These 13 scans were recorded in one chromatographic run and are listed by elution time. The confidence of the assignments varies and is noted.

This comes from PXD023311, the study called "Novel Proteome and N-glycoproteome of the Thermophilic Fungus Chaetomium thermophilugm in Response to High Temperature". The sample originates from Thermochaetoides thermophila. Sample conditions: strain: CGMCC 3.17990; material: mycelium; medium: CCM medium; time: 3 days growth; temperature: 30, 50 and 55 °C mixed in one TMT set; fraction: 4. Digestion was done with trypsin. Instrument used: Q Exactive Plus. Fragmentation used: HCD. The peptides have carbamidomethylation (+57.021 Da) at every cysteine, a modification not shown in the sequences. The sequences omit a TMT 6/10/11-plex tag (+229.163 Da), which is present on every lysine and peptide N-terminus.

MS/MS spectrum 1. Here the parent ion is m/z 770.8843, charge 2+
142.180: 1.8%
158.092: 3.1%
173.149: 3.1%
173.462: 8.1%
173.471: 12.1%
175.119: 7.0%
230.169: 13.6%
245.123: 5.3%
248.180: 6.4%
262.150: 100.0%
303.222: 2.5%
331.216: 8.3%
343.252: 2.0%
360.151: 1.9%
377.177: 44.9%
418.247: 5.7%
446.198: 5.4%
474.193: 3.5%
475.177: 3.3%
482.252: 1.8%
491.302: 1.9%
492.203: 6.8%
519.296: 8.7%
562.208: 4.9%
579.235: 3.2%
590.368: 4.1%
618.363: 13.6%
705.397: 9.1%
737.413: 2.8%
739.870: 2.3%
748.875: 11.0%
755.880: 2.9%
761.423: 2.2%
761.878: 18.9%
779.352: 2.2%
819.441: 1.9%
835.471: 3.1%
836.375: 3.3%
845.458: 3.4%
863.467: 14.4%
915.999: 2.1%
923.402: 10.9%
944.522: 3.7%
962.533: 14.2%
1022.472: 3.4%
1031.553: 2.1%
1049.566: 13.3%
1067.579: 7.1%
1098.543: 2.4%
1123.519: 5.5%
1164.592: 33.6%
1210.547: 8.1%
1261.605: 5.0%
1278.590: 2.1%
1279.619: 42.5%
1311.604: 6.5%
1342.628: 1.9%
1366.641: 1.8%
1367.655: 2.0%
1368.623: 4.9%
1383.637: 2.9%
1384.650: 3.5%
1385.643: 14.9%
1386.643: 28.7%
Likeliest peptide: TSTVSGTVSN(+0.98)DSR [near certain, 99%]
Calculated mass: 1539.7579 Da | Matched intensity: 76% | Source protein: Secreted protein (CTHT_0055900, G0SC47)
Peak identities: 175.119 [y1+], 262.150 [y2+], 377.177 [y3+], 492.203 [y4+], 579.235 [y5+], 779.352 [y7+], 836.375 [y8+], 923.402 [y9+], 1022.472 [y10+], 1123.519 [y11+], 1210.547 [y12+], 331.216 [b1+], 418.247 [b2+], 519.296 [b3+], 618.363 [b4+], 705.397 [b5+], 863.467 [b7+], 962.533 [b8+], 1049.566 [b9+], 1164.592 [b10+], 1279.619 [b11+], 1366.641 [b12+], 158.092 [y1-NH3+], 245.123 [y2-NH3+], 360.151 [y3-NH3+], 474.193 [y4-H2O+], 475.177 [y4-NH3+], 562.208 [y5-NH3+], 845.458 [b7-H2O+], 944.522 [b8-H2O+], 1031.553 [b9-H2O+], 1261.605 [b11-H2O+], 303.222 [a1+], 491.302 [a3+], 590.368 [a4+], 835.471 [a7+], 761.878 [prec-H2O++], 230.169 [whole tag], 1367.655 [b12+ isotope]

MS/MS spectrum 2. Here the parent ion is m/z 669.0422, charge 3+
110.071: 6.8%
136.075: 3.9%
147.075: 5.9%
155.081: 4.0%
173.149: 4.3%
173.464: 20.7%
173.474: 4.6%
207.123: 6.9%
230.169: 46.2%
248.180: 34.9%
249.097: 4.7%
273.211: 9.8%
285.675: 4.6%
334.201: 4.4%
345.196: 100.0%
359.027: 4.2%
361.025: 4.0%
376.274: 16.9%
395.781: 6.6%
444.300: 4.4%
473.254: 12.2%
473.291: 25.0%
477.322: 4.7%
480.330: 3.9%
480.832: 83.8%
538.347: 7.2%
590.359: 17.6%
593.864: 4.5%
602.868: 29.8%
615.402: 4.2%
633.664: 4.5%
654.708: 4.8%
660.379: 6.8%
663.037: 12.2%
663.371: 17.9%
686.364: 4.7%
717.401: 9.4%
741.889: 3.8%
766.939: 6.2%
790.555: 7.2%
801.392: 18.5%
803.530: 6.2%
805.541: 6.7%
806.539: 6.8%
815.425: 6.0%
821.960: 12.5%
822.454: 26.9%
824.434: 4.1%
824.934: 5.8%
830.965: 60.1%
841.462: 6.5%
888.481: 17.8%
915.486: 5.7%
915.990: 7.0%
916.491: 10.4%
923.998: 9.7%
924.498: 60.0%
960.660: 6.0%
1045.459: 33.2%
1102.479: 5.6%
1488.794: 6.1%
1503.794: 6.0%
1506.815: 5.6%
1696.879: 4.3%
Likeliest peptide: N(+0.98)QVNDEDGLGKK [near certain, 99%]
Calculated mass: 2004.1096 Da | Matched intensity: 60% | Source protein: Endoplasmic reticulum chaperone BiP (CTHT_0044200, G0S916)
Peak identities: 376.274 [y1+], 790.555 [y3+], 395.781 [y3++], 960.660 [y5+], 480.832 [y5++], 538.347 [y6++], 602.868 [y7++], 660.379 [y8++], 717.401 [y9++], 766.939 [y10++], 830.965 [y11++], 345.196 [b1+], 473.254 [b2+], 686.364 [b4+], 801.392 [b5+], 1045.459 [b7+], 1102.479 [b8+], 815.425 [b11++], 593.864 [y7-H2O++], 821.960 [y11-H2O++], 822.454 [y11-NH3++], 663.037 [prec-H2O+++], 663.371 [prec-NH3+++], 230.169 [whole tag]

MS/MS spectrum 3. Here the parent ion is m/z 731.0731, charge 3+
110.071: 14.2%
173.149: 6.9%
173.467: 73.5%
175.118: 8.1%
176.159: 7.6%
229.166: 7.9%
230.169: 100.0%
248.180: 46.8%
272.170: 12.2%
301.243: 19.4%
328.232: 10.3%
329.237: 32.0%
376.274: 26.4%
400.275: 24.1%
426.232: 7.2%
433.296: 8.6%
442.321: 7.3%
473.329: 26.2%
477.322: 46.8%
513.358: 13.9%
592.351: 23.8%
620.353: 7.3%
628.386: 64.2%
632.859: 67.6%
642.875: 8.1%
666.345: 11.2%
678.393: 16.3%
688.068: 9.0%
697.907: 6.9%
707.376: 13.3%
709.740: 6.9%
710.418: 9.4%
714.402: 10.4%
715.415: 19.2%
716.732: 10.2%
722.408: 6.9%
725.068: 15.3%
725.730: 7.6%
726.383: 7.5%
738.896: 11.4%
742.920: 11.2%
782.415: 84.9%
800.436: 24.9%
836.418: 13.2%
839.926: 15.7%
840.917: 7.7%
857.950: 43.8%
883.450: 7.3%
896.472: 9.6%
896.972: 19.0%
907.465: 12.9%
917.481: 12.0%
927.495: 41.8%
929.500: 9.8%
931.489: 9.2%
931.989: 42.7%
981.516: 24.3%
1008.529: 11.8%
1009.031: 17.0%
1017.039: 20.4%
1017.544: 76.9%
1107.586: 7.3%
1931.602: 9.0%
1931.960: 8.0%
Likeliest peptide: VAIDSPDKAEDN(+0.98)TK [near certain, 99%]
Calculated mass: 2190.1988 Da | Matched intensity: 59% | Source protein: RRM domain-containing protein (CTHT_0034440, G0S6C7)
Peak identities: 376.274 [y1+], 477.322 [y2+], 592.351 [y3+], 707.376 [y4+], 836.418 [y5+], 632.859 [y7++], 738.896 [y9++], 782.415 [y10++], 839.926 [y11++], 896.472 [y12++], 931.989 [y13++], 329.237 [b1+], 400.275 [b2+], 513.358 [b3+], 628.386 [b4+], 715.415 [b5+], 927.495 [b7+], 642.875 [b8++], 678.393 [b9++], 742.920 [b10++], 800.436 [b11++], 857.950 [b12++], 301.243 [a1+], 725.068 [prec-H2O+++], 230.169 [whole tag], 896.972 [y12++ isotope]

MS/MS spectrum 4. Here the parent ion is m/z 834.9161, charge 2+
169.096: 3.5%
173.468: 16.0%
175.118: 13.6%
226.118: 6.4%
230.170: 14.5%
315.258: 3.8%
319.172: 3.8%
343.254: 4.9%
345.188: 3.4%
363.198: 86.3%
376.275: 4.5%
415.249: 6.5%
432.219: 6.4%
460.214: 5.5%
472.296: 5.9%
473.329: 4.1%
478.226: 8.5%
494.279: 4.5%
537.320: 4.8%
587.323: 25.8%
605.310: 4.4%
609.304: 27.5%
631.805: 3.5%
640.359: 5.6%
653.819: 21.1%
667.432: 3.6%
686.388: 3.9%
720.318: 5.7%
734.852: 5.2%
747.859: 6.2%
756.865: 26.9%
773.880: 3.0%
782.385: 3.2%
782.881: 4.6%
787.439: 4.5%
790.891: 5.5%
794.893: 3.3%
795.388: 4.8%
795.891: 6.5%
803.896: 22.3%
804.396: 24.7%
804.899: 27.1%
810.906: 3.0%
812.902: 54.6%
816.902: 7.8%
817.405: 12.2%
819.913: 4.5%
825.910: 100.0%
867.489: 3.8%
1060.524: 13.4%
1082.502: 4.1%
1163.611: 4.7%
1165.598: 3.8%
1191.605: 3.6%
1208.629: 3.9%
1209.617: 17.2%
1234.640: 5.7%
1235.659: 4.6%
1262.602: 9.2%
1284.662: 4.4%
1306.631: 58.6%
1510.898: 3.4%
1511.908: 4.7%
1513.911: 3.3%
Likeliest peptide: unassigned

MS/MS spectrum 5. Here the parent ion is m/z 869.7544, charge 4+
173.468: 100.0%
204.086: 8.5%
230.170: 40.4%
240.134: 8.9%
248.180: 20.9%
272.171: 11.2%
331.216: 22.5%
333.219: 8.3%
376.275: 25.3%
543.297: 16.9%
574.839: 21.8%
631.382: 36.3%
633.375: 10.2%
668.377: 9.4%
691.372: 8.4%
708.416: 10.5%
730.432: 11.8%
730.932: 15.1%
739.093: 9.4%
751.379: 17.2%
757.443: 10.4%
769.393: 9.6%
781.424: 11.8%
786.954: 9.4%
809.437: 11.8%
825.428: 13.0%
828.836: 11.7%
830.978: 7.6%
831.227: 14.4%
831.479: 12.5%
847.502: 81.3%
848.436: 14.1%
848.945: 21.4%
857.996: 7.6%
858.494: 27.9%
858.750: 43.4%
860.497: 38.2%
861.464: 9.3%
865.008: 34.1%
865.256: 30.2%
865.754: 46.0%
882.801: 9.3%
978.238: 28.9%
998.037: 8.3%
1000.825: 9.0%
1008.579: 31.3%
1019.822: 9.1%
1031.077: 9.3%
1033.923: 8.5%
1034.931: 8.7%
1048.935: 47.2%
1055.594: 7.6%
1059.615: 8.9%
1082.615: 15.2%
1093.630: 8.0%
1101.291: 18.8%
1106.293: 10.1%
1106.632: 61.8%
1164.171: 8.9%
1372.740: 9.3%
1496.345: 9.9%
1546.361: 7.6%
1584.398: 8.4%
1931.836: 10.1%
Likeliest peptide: TPDTFKLPTPKPEEQSEEKK isolated at M+1 [very likely, 90%]
Calculated mass: 3473.9996 Da | Matched intensity: 33% | Source protein: NADH-ubiquinone oxidoreductase 30.4 kDa subunit-like protein (CTHT_0043400, G0S8U1)
Peak identities: 376.275 [y1+], 668.377 [y7++], 781.424 [y9++], 1008.579 [y11++], 1164.171 [y14++], 978.238 [y17+++], 1048.935 [y19+++], 786.954 [y19++++], 331.216 [b1+], 543.297 [b3+], 574.839 [b6++], 631.382 [b7++], 730.432 [b9++], 1033.923 [b19+++], 865.008 [prec-H2O++++], 865.256 [prec-NH3++++], 230.170 [whole tag], 730.932 [b9++ isotope]

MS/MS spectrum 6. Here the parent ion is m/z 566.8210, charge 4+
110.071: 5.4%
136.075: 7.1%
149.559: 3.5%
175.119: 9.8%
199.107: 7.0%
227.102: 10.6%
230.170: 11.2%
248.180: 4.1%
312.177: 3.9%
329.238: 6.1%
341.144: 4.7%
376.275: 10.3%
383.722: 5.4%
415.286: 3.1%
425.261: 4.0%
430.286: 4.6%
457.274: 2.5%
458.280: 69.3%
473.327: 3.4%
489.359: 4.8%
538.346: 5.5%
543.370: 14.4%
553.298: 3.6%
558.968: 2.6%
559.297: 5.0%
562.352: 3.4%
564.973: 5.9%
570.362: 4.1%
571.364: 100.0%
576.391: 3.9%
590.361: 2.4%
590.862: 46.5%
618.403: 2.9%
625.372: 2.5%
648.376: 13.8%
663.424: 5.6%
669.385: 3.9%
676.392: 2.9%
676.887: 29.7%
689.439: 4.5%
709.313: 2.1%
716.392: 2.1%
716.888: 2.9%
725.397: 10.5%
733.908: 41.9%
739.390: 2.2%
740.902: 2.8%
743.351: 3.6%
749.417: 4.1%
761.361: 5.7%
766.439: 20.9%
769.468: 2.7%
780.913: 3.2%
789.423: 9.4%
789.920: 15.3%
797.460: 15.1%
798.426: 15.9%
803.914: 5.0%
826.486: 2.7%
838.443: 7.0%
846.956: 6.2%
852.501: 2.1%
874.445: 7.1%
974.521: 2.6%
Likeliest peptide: VEIPENGN(+0.98)GKPMLIHR isolated at M+1 [very likely, 90%]
Calculated mass: 2262.2560 Da | Matched intensity: 80% | Source protein: Dihydrolipoamide acetyltransferase component of pyruvate dehydrogenase complex (CTHT_0009610, G0S0D3)
Peak identities: 175.119 [y1+], 312.177 [y2+], 425.261 [y3+], 538.346 [y4+], 669.385 [y5+], 766.439 [y6+], 383.722 [y6++], 562.352 [y7++], 590.862 [y8++], 648.376 [y9++], 676.887 [y10++], 733.908 [y11++], 798.426 [y12++], 846.956 [y13++], 564.973 [y13+++], 329.238 [b1+], 458.280 [b2+], 571.364 [b3+], 797.460 [b5+], 749.417 [b10++], 725.397 [y11-NH3++], 789.920 [y12-NH3++], 838.443 [y13-NH3++], 740.902 [b10-NH3++], 430.286 [a2+], 543.370 [a3+], 769.468 [a5+], 199.107 [int(PE-CO)], 227.102 [int(PE)], 341.144 [int(PEN)], 415.286 [int(GK)], 110.071 [Imm-H], 230.170 [whole tag]

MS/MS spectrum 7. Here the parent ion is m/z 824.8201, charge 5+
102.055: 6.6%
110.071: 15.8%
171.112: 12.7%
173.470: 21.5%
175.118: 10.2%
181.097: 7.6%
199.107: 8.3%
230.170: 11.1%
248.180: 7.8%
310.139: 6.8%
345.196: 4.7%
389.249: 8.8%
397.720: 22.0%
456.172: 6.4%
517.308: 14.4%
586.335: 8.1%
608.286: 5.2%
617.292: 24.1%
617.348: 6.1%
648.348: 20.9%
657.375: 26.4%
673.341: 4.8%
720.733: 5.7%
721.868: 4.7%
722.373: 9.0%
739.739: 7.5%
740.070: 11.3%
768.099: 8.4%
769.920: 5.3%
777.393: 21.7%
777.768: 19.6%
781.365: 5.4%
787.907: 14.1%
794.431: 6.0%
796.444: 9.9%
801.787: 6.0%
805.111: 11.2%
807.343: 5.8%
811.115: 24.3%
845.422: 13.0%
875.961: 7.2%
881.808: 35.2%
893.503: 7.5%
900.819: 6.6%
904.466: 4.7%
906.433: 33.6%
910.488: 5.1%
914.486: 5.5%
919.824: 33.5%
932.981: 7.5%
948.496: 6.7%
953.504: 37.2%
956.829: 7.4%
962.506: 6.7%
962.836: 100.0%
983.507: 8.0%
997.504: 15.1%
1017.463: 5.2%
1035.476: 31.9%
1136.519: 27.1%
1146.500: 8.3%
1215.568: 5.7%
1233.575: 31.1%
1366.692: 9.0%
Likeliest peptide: DAGLAHVPSRPEDDKLGITPDGGEPTEEEMQTLR isolated at M+1 [near certain, 99%]
Calculated mass: 4118.0632 Da | Matched intensity: 72% | Source protein: Peptide transporter-like protein (CTHT_0062400, G0SE47)
Peak identities: 175.118 [y1+], 389.249 [y3+], 517.308 [y4+], 648.348 [y5+], 777.393 [y6+], 906.433 [y7+], 1035.476 [y8+], 1136.519 [y9+], 1233.575 [y10+], 617.292 [y10++], 345.196 [b1+], 586.335 [b4+], 657.375 [b5+], 794.431 [b6+], 397.720 [b6++], 893.503 [b7+], 617.348 [b10++], 787.907 [b13++], 845.422 [b14++], 720.733 [b16+++], 739.739 [b17+++], 811.115 [b19+++], 881.808 [b21+++], 900.819 [b22+++], 919.824 [b23+++], 962.836 [b24+++], 1017.463 [y8-H2O+], 1215.568 [y10-H2O+], 608.286 [y10-H2O++], 171.112 [int(GL)], 181.097 [int(TP-H2O)], 199.107 [int(TP)], 456.172 [int(PDGGE)], 102.055 [Imm-E], 110.071 [Imm-H], 230.170 [whole tag], 740.070 [b17+++ isotope]

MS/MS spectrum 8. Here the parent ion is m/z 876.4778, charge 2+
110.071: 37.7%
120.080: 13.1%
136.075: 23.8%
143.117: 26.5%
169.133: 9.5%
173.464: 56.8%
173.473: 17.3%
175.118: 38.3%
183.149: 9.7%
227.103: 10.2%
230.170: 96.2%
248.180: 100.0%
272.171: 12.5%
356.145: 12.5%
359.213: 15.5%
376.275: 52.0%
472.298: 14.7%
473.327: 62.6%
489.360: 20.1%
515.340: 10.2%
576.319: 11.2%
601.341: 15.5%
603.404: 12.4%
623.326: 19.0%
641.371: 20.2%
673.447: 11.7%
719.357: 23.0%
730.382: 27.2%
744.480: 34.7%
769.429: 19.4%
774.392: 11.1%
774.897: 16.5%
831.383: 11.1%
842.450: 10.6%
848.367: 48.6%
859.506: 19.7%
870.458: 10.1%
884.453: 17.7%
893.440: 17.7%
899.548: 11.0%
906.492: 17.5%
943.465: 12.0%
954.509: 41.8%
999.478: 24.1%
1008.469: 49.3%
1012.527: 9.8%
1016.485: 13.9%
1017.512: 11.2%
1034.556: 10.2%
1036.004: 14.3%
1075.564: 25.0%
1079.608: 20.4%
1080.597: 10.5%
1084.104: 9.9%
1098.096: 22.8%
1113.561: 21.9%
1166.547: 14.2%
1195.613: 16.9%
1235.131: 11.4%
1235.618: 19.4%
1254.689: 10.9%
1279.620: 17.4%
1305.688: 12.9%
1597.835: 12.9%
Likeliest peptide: ELEEYN(+0.98)ASLPK [near certain, 99%]
Calculated mass: 1750.9395 Da | Matched intensity: 34% | Source protein: non-specific serine/threonine protein kinase (CTHT_0023350, G0S4S4)
Peak identities: 376.275 [y1+], 473.327 [y2+], 673.447 [y4+], 744.480 [y5+], 859.506 [y6+], 576.319 [y8++], 359.213 [b1+], 472.298 [b2+], 601.341 [b3+], 730.382 [b4+], 893.440 [b5+], 1008.469 [b6+], 1166.547 [b8+], 1279.620 [b9+], 136.075 [Imm-Y], 230.170 [whole tag]

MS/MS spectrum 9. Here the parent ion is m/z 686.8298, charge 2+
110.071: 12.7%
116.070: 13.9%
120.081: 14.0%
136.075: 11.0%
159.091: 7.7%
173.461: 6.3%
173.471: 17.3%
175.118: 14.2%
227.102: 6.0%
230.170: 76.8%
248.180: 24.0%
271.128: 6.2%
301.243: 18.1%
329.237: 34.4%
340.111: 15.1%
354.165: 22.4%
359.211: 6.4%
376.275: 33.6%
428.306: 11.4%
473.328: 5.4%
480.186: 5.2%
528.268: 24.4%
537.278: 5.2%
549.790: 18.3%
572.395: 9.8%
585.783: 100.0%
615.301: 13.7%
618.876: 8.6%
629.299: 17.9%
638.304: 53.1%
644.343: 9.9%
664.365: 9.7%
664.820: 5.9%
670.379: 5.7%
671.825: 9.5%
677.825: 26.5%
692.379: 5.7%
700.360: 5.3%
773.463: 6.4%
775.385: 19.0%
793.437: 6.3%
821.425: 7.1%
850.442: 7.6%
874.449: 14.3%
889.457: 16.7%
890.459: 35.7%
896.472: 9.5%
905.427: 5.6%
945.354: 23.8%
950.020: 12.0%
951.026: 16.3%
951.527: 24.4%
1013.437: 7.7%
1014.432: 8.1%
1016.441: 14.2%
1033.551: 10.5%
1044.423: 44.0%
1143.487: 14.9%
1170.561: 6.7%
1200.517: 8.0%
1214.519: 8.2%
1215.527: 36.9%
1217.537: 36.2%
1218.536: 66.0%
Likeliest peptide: VVGATNFDDSP, carrying a sodium ion in place of a proton (+21.982 Da) at an undetermined site [very likely, 90%]
Source protein: Putative heme binding protein (CTHT_0052070, G0SDK1)
Peak identities: 116.070 [y1+], 340.111 [y3+], 945.354 [y9+], 1044.423 [y10+], 329.237 [b1+], 428.306 [b2+], 1033.551 [b8+], 1170.561 [b9+], 301.243 [a1+], 677.825 [prec-H2O++], 120.081 [Imm-F], 230.170 [whole tag]

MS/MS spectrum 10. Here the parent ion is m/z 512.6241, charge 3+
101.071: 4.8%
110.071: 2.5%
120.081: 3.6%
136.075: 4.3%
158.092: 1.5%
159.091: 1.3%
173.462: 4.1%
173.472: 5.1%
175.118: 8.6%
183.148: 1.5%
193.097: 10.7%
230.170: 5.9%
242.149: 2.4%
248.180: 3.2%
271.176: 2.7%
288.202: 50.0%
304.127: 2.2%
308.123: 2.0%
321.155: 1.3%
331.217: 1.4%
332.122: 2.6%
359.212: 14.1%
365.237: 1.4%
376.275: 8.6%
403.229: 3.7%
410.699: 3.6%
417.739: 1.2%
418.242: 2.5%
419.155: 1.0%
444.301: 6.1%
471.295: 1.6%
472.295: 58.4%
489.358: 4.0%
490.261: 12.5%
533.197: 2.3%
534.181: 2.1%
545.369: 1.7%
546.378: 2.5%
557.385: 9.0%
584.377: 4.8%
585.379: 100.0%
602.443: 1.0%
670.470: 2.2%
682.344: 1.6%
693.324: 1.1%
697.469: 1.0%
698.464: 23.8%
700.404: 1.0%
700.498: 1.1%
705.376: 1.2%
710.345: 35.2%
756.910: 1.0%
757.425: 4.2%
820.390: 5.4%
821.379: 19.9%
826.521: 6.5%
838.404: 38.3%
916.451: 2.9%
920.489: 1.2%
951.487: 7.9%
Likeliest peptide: unknown

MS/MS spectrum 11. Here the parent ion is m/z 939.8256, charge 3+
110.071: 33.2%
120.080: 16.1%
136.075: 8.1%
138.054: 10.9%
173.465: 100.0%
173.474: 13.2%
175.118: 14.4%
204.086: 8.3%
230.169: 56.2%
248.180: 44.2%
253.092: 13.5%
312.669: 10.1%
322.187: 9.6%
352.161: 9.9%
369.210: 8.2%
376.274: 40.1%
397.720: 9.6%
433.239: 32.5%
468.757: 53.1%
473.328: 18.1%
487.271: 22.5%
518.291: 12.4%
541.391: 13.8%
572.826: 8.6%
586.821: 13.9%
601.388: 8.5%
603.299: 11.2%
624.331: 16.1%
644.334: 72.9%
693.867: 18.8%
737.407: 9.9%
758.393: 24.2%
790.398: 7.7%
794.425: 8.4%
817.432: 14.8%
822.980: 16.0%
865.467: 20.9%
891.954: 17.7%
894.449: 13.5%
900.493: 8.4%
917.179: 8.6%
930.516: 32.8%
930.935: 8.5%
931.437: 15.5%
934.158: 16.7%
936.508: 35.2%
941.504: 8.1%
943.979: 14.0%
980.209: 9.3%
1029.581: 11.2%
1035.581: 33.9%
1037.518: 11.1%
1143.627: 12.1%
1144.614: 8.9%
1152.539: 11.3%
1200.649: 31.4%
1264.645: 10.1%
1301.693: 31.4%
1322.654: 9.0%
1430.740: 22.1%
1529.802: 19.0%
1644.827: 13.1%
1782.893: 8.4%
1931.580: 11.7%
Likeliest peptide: AADHLGAAVHDVETGNVLTLNWGAR isolated at M+1 [near certain, 99%]
Calculated mass: 2815.4568 Da | Matched intensity: 61% | Source protein: Uncharacterized protein (CTHT_0065700, G0SGB2)
Peak identities: 175.118 [y1+], 603.299 [y5+], 817.432 [y7+], 930.516 [y8+], 1029.581 [y9+], 1143.627 [y10+], 1200.649 [y11+], 1301.693 [y12+], 1430.740 [y13+], 1529.802 [y14+], 1644.827 [y15+], 487.271 [b3+], 624.331 [b4+], 312.669 [b4++], 737.407 [b5+], 369.210 [b5++], 794.425 [b6+], 397.720 [b6++], 865.467 [b7+], 433.239 [b7++], 936.508 [b8+], 468.757 [b8++], 1035.581 [b9+], 518.291 [b9++], 586.821 [b10++], 644.334 [b11++], 693.867 [b12++], 758.393 [b13++], 894.449 [b16++], 943.979 [b17++], 253.092 [int(DH)], 352.161 [int(VHD)], 110.071 [Imm-H], 230.169 [whole tag]

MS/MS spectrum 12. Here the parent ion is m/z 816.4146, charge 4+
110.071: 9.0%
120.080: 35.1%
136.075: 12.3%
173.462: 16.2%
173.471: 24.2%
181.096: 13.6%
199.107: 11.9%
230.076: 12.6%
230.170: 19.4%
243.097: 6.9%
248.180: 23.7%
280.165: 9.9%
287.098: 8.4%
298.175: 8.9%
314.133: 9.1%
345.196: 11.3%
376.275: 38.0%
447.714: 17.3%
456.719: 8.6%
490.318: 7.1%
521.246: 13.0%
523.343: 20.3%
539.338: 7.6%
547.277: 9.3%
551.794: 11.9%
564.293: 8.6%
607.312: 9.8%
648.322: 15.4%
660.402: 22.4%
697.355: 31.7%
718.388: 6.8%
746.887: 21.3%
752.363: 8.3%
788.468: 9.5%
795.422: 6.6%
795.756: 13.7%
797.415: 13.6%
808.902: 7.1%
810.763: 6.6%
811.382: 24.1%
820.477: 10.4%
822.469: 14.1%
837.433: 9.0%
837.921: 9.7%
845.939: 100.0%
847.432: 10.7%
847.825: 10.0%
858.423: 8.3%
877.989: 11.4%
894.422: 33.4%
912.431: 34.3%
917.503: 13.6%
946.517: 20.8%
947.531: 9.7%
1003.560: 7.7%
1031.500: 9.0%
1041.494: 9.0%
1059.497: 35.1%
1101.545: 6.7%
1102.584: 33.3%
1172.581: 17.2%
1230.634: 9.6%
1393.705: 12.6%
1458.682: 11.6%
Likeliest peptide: N(+0.98)AMTYTFLNDGIPTVYQGQEQHFK isolated at M+1 [very likely, 90%]
Calculated mass: 3260.6218 Da | Matched intensity: 70% | Source protein: alpha-amylase (CTHT_0020660, G0S3D9)
Peak identities: 376.275 [y1+], 523.343 [y2+], 660.402 [y3+], 788.468 [y4+], 917.503 [y5+], 1102.584 [y7+], 551.794 [y7++], 1230.634 [y8+], 1393.705 [y9+], 697.355 [y9++], 746.887 [y10++], 797.415 [y11++], 845.939 [y12++], 564.293 [y12+++], 345.196 [b1+], 547.277 [b3+], 648.322 [b4+], 811.382 [b5+], 912.431 [b6+], 1059.497 [b7+], 1172.581 [b8+], 1458.682 [b11+], 607.312 [y8-NH3++], 837.433 [y12-NH3++], 894.422 [b6-H2O+], 1041.494 [b7-H2O+], 1031.500 [a7+], 181.096 [int(PT-H2O)], 199.107 [int(PT)], 230.076 [int(ND)], 280.165 [int(PTV-H2O)], 287.098 [int(NDG)], 298.175 [int(PTV)], 110.071 [Imm-H], 120.080 [Imm-F], 136.075 [Imm-Y], 230.170 [whole tag]

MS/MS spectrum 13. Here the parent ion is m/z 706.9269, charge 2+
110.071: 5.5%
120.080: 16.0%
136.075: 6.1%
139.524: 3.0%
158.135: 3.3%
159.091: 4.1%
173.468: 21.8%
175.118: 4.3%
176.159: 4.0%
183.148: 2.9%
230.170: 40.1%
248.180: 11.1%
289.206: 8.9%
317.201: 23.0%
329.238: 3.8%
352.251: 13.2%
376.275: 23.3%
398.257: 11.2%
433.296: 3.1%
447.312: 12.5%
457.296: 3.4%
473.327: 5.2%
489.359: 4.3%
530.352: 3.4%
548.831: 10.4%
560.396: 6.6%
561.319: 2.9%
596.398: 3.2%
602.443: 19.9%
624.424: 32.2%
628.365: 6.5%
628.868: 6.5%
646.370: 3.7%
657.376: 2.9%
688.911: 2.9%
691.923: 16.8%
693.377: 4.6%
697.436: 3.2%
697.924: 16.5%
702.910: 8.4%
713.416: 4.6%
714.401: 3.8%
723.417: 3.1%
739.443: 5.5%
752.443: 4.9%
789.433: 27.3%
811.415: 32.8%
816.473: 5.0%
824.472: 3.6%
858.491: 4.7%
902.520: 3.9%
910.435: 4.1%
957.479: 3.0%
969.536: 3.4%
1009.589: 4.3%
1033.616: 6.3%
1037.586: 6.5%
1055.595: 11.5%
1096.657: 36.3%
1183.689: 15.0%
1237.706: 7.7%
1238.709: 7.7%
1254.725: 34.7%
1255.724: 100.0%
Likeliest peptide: SPFLDLLK with a sodium ion in place of a proton (+21.982 Da); the site is not settled [very likely, 90%]
Source protein: Heat shock protein hsp90-like protein (CTHT_0068330, G0SH15)
Peak identities: 376.275 [y1+], 489.359 [y2+], 602.443 [y3+], 1096.657 [y7+], 548.831 [y7++], 317.201 [b1+], 561.319 [b3+], 811.415 [b5+], 1037.586 [b7+], 289.206 [a1+], 1009.589 [a7+], 697.924 [prec-H2O++], 120.080 [Imm-F], 230.170 [whole tag]